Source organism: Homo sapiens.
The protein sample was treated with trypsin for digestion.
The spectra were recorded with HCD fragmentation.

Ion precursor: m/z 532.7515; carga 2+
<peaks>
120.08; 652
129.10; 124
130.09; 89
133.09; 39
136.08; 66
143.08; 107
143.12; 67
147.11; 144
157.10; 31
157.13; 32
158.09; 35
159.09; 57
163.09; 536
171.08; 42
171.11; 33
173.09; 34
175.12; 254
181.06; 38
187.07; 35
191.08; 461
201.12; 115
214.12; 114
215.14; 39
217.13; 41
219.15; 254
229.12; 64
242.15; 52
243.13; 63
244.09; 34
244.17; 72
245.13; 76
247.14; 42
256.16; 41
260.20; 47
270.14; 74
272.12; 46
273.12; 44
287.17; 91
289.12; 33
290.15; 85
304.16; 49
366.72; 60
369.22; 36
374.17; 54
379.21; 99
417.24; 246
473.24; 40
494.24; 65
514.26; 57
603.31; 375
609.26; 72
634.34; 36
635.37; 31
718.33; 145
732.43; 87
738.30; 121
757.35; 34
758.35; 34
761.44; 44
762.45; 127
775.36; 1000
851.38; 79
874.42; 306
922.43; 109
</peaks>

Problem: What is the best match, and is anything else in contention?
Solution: [+43.0058]-FVGDADLER [confident, 99%]

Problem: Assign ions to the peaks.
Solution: 775.36 = y7 | 120.08 = immonium F | 163.09 = a1 | 191.08 = b1 | 603.31 = y5 | 874.42 = y8 | 175.12 = y1 | 417.24 = y3 | 718.33 = y6 | 129.10 = int VG-CO | 201.12 = int DL-CO | 290.15 = b2 | 229.12 = int DL | 243.13 = int LE | 514.26 = y4-H2O | 304.16 = y2 | 272.12 = int VGD | 215.14 = int LE-CO | 187.07 = int DA | 158.09 = y1-NH3 | 244.09 = int GDA | 757.35 = y7-H2O | 157.10 = int VG

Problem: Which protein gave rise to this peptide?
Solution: Catenin delta-1 (CTNND1, O60716), residues 69 to 77.

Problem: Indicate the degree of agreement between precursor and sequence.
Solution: The calculated m/z equals 532.7540; accordingly, the error equals -4.7 ppm.